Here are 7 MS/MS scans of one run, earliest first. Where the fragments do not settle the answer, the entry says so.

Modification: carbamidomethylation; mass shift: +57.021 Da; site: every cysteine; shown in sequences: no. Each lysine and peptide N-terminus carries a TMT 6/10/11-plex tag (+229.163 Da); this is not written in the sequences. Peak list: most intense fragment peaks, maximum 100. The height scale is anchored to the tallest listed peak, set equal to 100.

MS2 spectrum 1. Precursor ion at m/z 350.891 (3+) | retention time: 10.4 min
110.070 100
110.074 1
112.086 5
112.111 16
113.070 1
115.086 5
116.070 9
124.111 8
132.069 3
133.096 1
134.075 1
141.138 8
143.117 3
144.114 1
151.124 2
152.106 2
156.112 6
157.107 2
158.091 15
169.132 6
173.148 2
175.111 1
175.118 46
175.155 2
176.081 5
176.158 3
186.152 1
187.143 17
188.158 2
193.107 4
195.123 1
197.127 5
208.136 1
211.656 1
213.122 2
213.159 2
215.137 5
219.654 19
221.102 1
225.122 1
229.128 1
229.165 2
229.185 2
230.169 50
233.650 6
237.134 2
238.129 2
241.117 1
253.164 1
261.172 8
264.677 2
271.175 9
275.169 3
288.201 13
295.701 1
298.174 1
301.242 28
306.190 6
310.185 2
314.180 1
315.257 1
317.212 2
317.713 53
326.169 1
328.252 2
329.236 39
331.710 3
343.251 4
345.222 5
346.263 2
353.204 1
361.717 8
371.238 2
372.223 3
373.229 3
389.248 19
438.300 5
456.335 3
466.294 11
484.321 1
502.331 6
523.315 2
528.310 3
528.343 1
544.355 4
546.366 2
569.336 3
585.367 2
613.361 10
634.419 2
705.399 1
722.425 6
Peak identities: y(1) = 175.118; y(2) = 288.201; y(3) = 389.248; y(4) = 502.331; y(5) = 585.367; y(6) = 722.425; y(6)++ = 361.717; b(1) = 329.236; b(2) = 466.294; b(2)++ = 233.650; b(3)++ = 275.169; b(4)++ = 331.710; y(1)-H2O = 157.107; y(1)-NH3 = 158.091; y(2)-NH3 = 271.175; y(3)-H2O = 371.238; y(3)-NH3 = 372.223; y(4)-H2O = 484.321; y(6)-NH3 = 705.399; y(6)-NH3++ = 353.204; b(5)-H2O++ = 373.229; a(1) = 301.242; a(2) = 438.300; internal T[Dehydrated]L-CO = 169.132; internal LT-CO = 187.143; internal HT[Dehydrated]-CO = 193.107; internal T[Dehydrated]L = 197.127; internal LT = 215.137; internal HT[Dehydrated] = 221.102; internal T[Dehydrated]LT = 298.174; immonium H = 110.070; immonium R-NH3 = 112.086; tag ion = 230.169
Interpretation: VHT[Dehydrated]LTLR - 90%
Explained intensity: 64%; Precursor neutral mass: 1049.651 Da

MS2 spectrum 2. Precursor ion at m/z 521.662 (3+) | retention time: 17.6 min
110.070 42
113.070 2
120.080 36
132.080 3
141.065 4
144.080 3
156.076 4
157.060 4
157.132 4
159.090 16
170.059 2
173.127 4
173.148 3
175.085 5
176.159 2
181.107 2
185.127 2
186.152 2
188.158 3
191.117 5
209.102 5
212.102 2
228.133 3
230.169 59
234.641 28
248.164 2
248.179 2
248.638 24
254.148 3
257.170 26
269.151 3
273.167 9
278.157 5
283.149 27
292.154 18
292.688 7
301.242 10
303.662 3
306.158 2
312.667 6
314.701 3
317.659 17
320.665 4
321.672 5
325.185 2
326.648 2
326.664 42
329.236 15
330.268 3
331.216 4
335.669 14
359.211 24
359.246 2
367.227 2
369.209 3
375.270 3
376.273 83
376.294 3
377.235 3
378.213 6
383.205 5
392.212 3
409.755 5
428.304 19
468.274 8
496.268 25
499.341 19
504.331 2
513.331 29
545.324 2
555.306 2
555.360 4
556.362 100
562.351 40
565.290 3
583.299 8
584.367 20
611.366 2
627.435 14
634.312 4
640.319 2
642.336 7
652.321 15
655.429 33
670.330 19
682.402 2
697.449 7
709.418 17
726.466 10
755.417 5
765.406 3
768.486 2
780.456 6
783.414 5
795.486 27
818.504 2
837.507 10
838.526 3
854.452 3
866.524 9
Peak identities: y(1) = 376.273; y(2) = 513.331; y(2)++ = 257.170; y(3) = 584.367; y(3)++ = 292.688; y(4) = 697.449; y(5) = 768.486; y(6) = 837.507; b(1) = 329.236; b(2) = 428.304; b(3) = 499.341; b(4) = 556.362; b(5) = 655.429; b(6) = 726.466; b(7) = 795.486; b(8) = 866.524; y(1)-NH3 = 359.246; a(1) = 301.242; a(5) = 627.435; a(8) = 838.526; internal AS[Dehydrated]-CO = 113.070; internal AS[Dehydrated] = 141.065; internal AL-CO = 157.132; internal AH-CO = 181.107; internal AL = 185.127; internal AH = 209.102; internal AS[Dehydrated]A = 212.102; internal VAG = 228.133; internal S[Dehydrated]AL = 254.148; internal AS[Dehydrated]AL = 325.185; immonium H = 110.070; tag ion = 230.169
Interpretation: VVAGVAS[Dehydrated]ALAHK - 90%
Explained intensity: 51%; Precursor neutral mass: 1561.964 Da

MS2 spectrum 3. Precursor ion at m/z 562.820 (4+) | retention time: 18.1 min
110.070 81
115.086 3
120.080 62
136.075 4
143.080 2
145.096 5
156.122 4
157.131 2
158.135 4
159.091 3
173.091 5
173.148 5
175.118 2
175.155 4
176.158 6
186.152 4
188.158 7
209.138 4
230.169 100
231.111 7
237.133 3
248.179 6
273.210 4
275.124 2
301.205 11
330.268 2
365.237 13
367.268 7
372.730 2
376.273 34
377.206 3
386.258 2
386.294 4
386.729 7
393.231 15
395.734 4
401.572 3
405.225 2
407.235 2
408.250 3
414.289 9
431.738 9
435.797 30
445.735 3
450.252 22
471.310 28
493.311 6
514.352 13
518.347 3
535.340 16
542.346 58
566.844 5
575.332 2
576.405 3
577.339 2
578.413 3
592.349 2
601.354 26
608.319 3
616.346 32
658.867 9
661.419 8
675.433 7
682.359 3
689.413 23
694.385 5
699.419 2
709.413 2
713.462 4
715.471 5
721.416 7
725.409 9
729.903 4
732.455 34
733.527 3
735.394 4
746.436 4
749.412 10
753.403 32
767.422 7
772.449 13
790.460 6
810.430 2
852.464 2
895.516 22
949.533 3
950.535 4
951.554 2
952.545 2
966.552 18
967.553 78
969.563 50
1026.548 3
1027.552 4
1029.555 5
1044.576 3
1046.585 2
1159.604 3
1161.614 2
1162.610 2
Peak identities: y(1) = 376.273; y(2) = 733.527; y(2)++ = 367.268; y(3)++ = 435.797; y(4)++ = 493.311; y(5)++ = 566.844; y(6)++ = 601.354; y(7)++ = 658.867; y(8)++ = 694.385; y(9)++ = 729.903; b(1) = 301.205; b(2) = 414.289; b(3) = 471.310; b(4) = 542.346; b(5) = 689.413; b(6) = 790.460; y(6)-H2O++ = 592.349; b(6)-H2O = 772.449; b(9)-H2O = 1029.555; a(1) = 273.210; a(2) = 386.294; a(4) = 514.352; a(5) = 661.419; immonium H = 110.070; immonium F = 120.080; tag ion = 230.169
Interpretation: AIGAFTAADS[Dehydrated]FDHKK - 80%; or AIGAFTAAD[Dehydrated]SFDHKK - 10%
Localization is not certain.
Precursor neutral mass: 2247.251 Da

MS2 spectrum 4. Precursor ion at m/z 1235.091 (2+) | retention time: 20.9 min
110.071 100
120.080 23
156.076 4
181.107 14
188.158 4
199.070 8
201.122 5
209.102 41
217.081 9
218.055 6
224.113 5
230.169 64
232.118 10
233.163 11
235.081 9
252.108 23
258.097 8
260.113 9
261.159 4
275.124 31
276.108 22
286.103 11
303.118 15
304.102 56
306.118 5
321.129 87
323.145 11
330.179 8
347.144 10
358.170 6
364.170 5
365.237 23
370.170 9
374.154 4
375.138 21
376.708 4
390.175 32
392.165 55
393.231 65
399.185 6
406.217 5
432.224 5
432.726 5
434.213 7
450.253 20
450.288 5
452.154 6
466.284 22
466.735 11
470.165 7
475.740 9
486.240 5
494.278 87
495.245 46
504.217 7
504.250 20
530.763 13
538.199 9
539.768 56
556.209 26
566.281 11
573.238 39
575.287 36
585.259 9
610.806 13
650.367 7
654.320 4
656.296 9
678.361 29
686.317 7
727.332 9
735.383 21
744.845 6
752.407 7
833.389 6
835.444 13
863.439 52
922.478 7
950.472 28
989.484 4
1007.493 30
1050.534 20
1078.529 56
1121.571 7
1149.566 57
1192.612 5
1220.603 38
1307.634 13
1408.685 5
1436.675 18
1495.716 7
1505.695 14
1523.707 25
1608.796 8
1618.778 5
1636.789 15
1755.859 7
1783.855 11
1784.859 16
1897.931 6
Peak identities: y(3) = 390.175; y(4) = 504.217; y(5) = 573.238; y(6) = 686.317; y(7) = 833.389; b(1) = 393.231; b(2) = 494.278; b(4) = 678.361; b(5) = 735.383; b(6) = 863.439; b(7) = 950.472; b(8) = 1007.493; b(9) = 1078.529; b(10) = 1149.566; b(11) = 1220.603; b(12) = 1307.634; b(13) = 1436.675; b(14) = 1523.707; b(15) = 1636.789; b(16) = 1783.855; y(5)-NH3 = 556.209; b(8)-H2O = 989.484; b(14)-H2O = 1505.695; b(15)-H2O = 1618.778; a(1) = 365.237; a(2) = 466.284; a(4) = 650.367; a(6) = 835.444; a(7) = 922.478; a(9) = 1050.534; a(10) = 1121.571; a(11) = 1192.612; a(13) = 1408.685; a(14) = 1495.716; a(15) = 1608.796; a(16) = 1755.859; internal HA-CO = 181.107; internal SE-H2O = 199.070; internal SL = 201.122; internal HA = 209.102; internal SE = 217.081; internal NH-CO = 224.113; internal LF-CO = 233.163; internal NH = 252.108; internal LF = 261.159; internal S[Dehydrated]NH-H2O = 303.118; internal S[Dehydrated]NH = 321.129; internal NHA = 323.145; internal FIS[Dehydrated] = 330.179; internal PSGQ = 370.170; internal S[Dehydrated]NHA = 392.165; internal IS[Dehydrated]NH = 434.213; immonium H = 110.071; immonium F = 120.080; tag ion = 230.169; b(16) isotope = 1784.859
Interpretation: YTPSGQSGAAASESLFIS[Dehydrated]NHAY - 90%
Explained intensity: 70%; Precursor neutral mass: 2468.167 Da

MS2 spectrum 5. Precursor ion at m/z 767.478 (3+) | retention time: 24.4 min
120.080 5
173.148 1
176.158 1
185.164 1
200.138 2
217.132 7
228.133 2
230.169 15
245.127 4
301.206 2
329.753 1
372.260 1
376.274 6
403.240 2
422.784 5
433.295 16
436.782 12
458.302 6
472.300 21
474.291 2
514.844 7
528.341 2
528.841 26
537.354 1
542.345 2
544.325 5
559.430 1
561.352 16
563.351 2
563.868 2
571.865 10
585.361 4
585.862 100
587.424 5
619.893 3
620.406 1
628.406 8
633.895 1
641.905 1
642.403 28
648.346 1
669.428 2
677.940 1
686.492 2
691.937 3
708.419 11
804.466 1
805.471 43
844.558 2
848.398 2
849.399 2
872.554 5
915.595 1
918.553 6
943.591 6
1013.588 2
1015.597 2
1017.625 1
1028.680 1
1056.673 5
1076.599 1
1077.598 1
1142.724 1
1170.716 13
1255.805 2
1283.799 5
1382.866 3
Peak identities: y(1) = 376.274; y(2) = 433.295; y(3) = 561.352; y(4) = 708.419; y(5) = 805.471; y(5)++ = 403.240; y(6) = 918.553; y(7) = 1017.625; b(1) = 587.424; b(2) = 686.492; b(3)++ = 372.260; b(4) = 872.554; b(4)++ = 436.782; b(5) = 943.591; b(5)++ = 472.300; b(6) = 1056.673; b(6)++ = 528.841; b(7) = 1170.716; b(7)++ = 585.862; b(8) = 1283.799; b(8)++ = 642.403; b(9) = 1382.866; b(9)++ = 691.937; y(3)-NH3 = 544.325; b(8)-NH3++ = 633.895; a(1) = 559.430; a(4) = 844.558; a(5) = 915.595; a(6) = 1028.680; a(7) = 1142.724; a(8) = 1255.805; internal LN-CO = 200.138; internal PF-CO = 217.132; internal LN = 228.133; internal PF = 245.127; immonium F = 120.080; tag ion = 230.169
Interpretation: KVGEALNLVIPFQGK - 99%
Explained intensity: 83%; Precursor neutral mass: 2299.412 Da

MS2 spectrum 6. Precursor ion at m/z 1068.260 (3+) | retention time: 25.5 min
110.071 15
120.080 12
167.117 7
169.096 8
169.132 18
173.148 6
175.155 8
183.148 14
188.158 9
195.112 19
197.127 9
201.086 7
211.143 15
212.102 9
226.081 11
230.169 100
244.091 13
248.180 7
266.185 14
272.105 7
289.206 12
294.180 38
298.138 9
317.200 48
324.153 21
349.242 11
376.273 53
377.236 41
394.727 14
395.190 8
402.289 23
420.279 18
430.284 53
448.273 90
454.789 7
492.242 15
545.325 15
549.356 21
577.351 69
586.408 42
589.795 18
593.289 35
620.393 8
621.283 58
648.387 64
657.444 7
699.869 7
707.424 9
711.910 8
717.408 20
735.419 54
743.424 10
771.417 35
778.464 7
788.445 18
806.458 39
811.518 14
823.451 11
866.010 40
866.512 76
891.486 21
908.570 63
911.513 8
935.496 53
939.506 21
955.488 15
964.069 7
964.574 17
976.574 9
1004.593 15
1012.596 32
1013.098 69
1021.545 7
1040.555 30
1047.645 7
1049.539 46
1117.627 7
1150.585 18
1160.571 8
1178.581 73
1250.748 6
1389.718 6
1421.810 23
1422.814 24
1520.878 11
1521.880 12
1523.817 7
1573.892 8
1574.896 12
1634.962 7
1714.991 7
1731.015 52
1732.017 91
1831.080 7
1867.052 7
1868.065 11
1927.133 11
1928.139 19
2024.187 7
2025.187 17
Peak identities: y(1) = 376.273; y(3) = 586.408; y(5) = 811.518; y(6) = 908.570; y(6)++ = 454.789; y(8) = 1250.748; y(10) = 1421.810; y(11) = 1520.878; y(13) = 1731.015; y(13)++ = 866.010; y(15) = 1927.133; y(15)++ = 964.069; y(16) = 2024.187; y(16)++ = 1012.596; b(1) = 317.200; b(2) = 430.284; b(3) = 577.351; b(4) = 648.387; b(5) = 735.419; b(6) = 806.458; b(7) = 935.496; b(8) = 1049.539; b(9) = 1178.581; y(7)-NH3 = 1047.645; b(5)-H2O = 717.408; b(6)-H2O = 788.445; b(9)-H2O = 1160.571; a(1) = 289.206; a(2) = 402.289; a(3) = 549.356; a(4) = 620.393; a(5) = 707.424; a(6) = 778.464; a(8) = 1021.545; a(9) = 1150.585; internal PP-CO = 167.117; internal PV-CO = 169.132; internal PL-CO = 183.148; internal PP = 195.112; internal PV = 197.127; internal AE = 201.086; internal PL = 211.143; internal EN-H2O = 226.081; internal EN = 244.091; internal PPV = 294.180; internal EPP = 324.153; immonium F = 120.080; tag ion = 230.169; y(13)++ isotope = 866.512; y(15)++ isotope = 964.574; y(16)++ isotope = 1013.098; y(10) isotope = 1422.814; y(11) isotope = 1521.880; y(13) isotope = 1732.017; y(15) isotope = 1928.139; y(16) isotope = 2025.187
Interpretation: SLFASAENEPPVPLVGNWRPPQPIK with an M+1 precursor - 99%
Explained intensity: 70%; Precursor neutral mass: 3201.758 Da (M+1 peak)

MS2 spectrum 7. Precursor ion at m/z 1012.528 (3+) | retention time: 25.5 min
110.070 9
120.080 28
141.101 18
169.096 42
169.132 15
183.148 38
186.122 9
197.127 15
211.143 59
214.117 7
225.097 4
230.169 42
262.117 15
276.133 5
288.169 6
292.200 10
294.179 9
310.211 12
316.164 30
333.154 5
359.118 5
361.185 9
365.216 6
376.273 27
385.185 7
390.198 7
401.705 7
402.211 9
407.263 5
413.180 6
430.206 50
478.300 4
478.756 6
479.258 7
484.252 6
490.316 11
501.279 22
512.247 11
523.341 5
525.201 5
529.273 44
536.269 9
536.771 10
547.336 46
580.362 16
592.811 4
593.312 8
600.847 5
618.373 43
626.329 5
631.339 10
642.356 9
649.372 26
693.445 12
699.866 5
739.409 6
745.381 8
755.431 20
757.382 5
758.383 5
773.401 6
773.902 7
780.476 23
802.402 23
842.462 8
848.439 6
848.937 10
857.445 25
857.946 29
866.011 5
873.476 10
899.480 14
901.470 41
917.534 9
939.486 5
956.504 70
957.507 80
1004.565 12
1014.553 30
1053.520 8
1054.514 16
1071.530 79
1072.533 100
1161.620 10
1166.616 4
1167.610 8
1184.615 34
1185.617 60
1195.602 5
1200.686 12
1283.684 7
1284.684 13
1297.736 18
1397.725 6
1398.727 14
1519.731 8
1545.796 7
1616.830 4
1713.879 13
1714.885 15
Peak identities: y(1) = 376.273; y(2) = 523.341; y(3) = 580.362; y(4) = 693.445; y(5) = 780.476; y(6) = 917.534; y(7) = 1004.565; y(9) = 1200.686; y(9)++ = 600.847; y(10) = 1297.736; y(10)++ = 649.372; b(1) = 390.198; b(3) = 631.339; b(4) = 745.381; b(5) = 802.402; b(6) = 901.470; b(7) = 1014.553; b(8) = 1161.620; b(11) = 1519.731; a(6) = 873.476; immonium H = 110.070; immonium F = 120.080; tag ion = 230.169
Interpretation: CLQNGVLFQDDAFPPVSHSLGFK with an M+1 precursor - 99%
Explained intensity: 22%; Precursor neutral mass: 3034.562 Da (M+1 peak)

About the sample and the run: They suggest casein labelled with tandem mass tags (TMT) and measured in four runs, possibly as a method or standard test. Digestion protease: trypsin. MS2 fragmentation method: HCD.